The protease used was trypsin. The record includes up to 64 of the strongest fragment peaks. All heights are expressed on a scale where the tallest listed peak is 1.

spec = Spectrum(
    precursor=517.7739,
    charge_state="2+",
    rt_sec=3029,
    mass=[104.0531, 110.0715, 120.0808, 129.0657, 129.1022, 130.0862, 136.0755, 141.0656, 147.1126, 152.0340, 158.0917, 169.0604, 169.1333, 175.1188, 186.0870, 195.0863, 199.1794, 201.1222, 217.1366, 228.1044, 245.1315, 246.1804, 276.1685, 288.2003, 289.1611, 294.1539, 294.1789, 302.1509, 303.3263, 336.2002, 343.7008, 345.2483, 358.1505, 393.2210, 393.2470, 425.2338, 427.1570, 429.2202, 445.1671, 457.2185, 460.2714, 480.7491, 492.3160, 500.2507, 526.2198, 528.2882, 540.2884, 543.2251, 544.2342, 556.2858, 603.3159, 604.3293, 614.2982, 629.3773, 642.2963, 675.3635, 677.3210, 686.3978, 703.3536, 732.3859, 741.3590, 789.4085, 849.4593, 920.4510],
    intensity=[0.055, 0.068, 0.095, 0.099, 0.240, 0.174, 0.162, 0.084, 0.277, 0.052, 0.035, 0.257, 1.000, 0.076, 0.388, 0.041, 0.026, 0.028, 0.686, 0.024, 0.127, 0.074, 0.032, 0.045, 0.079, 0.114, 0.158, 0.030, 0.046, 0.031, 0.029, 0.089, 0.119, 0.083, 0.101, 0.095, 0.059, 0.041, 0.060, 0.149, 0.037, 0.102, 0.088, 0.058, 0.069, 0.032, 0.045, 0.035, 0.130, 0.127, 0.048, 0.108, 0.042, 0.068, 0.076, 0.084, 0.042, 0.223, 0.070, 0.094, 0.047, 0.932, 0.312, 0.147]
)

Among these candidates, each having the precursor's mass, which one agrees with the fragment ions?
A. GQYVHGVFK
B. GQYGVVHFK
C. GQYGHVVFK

Result: C, GQYGHVVFK.

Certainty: confident, 99%
Interpreted peaks: imm(H) at 110.0715; imm(F) at 120.0808; y1-H2O at 129.1022; y1-NH3 at 130.0862; imm(Y) at 136.0755; y1 at 147.1126; a2 at 158.0917; b2-NH3 at 169.0604; b2 at 186.0870; y2-H2O at 276.1685; internal GHV at 294.1539; y2 at 294.1789; internal HVV at 336.2002; y6 2+ at 343.7008; internal YGH at 358.1505; internal GHVV at 393.2210; y3 at 393.2470; y7 2+ at 425.2338; internal YGHV at 457.2185; y8-NH3 2+ at 480.7491; y4 at 492.3160; b5 at 543.2251; a6 at 614.2982; y5 at 629.3773; b6 at 642.2963; y6 at 686.3978; b7 at 741.3590; y7 at 849.4593